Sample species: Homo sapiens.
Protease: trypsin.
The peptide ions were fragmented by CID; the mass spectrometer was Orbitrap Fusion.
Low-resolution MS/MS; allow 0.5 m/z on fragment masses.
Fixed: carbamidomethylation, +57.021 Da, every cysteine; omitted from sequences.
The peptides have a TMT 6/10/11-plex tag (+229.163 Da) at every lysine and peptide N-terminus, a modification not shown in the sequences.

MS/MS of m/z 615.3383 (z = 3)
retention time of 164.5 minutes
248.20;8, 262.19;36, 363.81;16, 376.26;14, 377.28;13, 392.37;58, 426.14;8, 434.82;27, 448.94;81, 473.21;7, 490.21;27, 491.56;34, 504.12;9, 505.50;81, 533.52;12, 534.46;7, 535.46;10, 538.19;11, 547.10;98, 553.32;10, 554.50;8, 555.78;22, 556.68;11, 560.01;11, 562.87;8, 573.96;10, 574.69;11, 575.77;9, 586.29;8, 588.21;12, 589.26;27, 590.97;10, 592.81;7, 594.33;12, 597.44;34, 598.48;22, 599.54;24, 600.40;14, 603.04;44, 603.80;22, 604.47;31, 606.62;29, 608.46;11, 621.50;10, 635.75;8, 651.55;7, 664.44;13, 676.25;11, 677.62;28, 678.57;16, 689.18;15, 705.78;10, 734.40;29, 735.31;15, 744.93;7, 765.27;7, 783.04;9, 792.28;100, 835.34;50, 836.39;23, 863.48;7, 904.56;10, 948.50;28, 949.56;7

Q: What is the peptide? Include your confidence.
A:
1. DLMHGLITLMLDSR | almost certain

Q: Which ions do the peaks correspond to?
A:
262.19 y2
363.81 b4(2+)
392.37 b5(2+)
448.94 b6(2+)
473.21 y4-NH3
490.21 y4
505.50 b7(2+)
555.78 b8(2+)
560.01 y10(2+)
589.26 b3
734.40 y6
735.31 y6 isotope
765.27 b5-H2O
783.04 b12-H2O(2+)
792.28 b12(2+)
835.34 y7 or b13(2+)
948.50 y8
949.56 y8 isotope

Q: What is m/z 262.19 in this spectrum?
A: m/z 262.19 is identified as y2, representing the last 2 residues (SR), charge 1+.

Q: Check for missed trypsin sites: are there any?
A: Zero.

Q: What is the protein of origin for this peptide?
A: Cytoskeleton-associated protein 5 (CKAP5, Q14008), residues 1641 to 1654.